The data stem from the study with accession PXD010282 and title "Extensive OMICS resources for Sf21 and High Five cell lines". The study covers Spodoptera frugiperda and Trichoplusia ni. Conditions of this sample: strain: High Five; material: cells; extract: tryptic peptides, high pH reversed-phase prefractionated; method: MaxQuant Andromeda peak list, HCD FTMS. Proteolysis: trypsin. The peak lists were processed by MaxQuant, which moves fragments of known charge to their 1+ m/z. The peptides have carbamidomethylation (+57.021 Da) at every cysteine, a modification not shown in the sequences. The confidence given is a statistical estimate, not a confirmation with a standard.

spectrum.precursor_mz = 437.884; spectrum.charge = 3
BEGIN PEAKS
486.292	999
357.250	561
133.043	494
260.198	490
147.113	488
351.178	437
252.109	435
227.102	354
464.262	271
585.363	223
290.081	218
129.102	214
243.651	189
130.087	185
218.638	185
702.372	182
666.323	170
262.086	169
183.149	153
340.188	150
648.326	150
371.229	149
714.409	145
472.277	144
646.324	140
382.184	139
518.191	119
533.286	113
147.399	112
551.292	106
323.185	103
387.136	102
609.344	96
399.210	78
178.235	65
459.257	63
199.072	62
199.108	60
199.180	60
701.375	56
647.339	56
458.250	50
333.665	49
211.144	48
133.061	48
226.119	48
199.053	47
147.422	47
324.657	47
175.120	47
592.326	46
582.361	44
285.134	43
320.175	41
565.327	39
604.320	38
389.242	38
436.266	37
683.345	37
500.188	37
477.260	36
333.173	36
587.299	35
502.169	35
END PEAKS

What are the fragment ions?
* 486.292 = y4
* 133.043 = C(cam) immonium
* 260.198 = y2
* 147.113 = y1
* 351.178 = b4
* 252.109 = b3
* 227.102 = int. PE
* 464.262 = b5
* 129.102 = y1-18
* 243.651 = y4^2
* 130.087 = y1-17
* 666.323 = b7
* 340.188 = int. PEL
* 371.229 = y3-18
* 646.324 = y5
* 533.286 = b6-18
* 551.292 = b6
* 323.185 = a4
* 387.136 = int. CPE
* 199.108 = int. PE-28
* 333.665 = b7^2
* 324.657 = b7-18^2
* 389.242 = y3
* 436.266 = a5

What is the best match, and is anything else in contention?
- GGHVLSDCPELK (99%)

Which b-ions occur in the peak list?
b3, b4, b5, b6 and b7.

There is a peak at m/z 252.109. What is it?
m/z 252.109 is due to b3, that is, the first 3 residues (GGH), charge 1+.

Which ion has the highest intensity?
Peak m/z 486.292 -> y4: the last 4 residues (PELK), charge 1+.